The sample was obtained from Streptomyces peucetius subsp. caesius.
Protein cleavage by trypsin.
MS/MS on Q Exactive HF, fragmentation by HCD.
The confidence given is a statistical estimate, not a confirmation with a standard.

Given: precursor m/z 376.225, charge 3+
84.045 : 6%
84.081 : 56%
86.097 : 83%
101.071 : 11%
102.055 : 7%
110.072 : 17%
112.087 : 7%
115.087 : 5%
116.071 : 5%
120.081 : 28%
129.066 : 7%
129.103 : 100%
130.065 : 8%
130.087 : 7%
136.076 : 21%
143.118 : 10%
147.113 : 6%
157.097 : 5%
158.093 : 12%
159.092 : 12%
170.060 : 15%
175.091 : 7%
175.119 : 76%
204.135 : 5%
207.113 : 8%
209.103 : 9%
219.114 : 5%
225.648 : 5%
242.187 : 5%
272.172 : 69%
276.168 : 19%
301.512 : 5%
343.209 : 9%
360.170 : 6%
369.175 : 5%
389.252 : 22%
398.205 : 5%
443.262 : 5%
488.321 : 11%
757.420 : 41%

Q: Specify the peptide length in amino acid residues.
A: 11 residues in total.

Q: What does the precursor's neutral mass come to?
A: The expression (m/z − 1.00728) × 3 evaluates to 1125.653 Da.

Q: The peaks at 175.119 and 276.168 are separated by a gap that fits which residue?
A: For a gap of 101.049, the match is threonine (T), with residue mass 101.048.

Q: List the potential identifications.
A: AGLKPGDVITR, very strong, 99%

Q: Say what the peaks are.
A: 84.081 = imm. K-NH3, 86.097 = imm. L/I, 101.071 = a2, 112.087 = imm. R-NH3, 129.066 = b2, 158.093 = y1-NH3, 175.119 = y1, 276.168 = y2, 369.175 = int(PGDV), 389.252 = y3, 398.205 = int(KPGD), 443.262 = y8^2+, 488.321 = y4, 757.420 = y7